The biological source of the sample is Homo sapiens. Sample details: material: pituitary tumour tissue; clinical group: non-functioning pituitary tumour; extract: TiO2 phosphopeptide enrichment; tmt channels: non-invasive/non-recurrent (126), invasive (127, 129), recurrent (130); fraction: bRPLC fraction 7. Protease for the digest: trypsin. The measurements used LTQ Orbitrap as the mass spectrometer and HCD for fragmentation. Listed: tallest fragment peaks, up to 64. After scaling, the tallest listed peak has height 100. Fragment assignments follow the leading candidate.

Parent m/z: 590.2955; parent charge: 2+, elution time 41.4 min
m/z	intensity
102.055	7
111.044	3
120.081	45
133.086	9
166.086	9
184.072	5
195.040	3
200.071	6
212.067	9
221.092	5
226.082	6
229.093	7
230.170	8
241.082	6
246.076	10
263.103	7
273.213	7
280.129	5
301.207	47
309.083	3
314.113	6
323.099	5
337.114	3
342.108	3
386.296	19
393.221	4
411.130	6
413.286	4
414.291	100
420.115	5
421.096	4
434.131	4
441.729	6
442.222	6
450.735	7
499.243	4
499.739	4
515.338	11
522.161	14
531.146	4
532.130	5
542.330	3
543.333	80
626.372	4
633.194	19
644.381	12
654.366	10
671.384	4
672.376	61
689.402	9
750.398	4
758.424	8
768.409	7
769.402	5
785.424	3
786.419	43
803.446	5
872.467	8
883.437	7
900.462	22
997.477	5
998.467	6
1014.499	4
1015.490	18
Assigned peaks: 166.09 -> y1, 280.13 -> y2, 301.21 -> b1, 414.29 -> b2, 543.33 -> b3, 672.38 -> b4, 786.42 -> b5, 900.46 -> b6, 1014.50 -> b7, 263.10 -> y2-17, 654.37 -> b4-18, 768.41 -> b5-18, 883.44 -> b6-17, 997.48 -> b7-17, 273.21 -> a1, 386.30 -> a2, 515.34 -> a3, 644.38 -> a4, 758.42 -> a5, 872.47 -> a6, 229.09 -> internal NN, 102.06 -> immonium E, 120.08 -> immonium F, 230.17 -> cleaved tag
Candidate: (tmt)-AIEENNNF
Probability correct: 70%
Competing matches: (tmt)-ALEENNNF, 25%
Mass alone cannot separate the I and L versions.